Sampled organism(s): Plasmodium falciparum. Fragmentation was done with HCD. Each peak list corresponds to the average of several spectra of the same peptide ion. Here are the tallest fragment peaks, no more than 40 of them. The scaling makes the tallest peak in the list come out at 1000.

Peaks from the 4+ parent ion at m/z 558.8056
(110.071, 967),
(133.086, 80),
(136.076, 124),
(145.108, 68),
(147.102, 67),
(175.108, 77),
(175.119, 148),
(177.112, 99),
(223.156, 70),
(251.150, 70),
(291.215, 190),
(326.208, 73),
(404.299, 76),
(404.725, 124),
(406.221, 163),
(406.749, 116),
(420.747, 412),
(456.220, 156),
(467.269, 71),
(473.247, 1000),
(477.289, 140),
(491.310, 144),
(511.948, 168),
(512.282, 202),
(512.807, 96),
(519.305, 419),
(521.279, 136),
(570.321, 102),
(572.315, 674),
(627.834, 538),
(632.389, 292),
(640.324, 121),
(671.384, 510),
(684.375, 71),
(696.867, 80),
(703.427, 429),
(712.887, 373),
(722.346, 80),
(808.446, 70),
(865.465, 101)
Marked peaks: 175.119 y1 | 473.247 y4 | 572.315 y5 | 671.384 y6 | 808.446 y7 | 404.725 y7^2 | 865.465 y8 | 640.324 y12^2 | 696.867 y13^2 | 406.221 b2 | 519.305 b3 | 632.389 b4 | 703.427 b5 | 420.747 b6^2 | 477.289 b7^2 | 512.807 b8^2 | 570.321 b9^2 | 627.834 b10^2 | 684.375 b11^2 | 712.887 b12^2 | 521.279 b13^3 | 456.220 y4-NH3 | 491.310 a3 | 223.156 int HL-CO | 251.150 int HL | 110.071 imm. H | 145.108 cleaved tag
Candidate: [iTRAQ4plex]-FNLLAHLADDLGHVVPNSR (confidence 99%)
PTMs: an iTRAQ 4-plex tag on the N-terminus; Intensity explained: 84%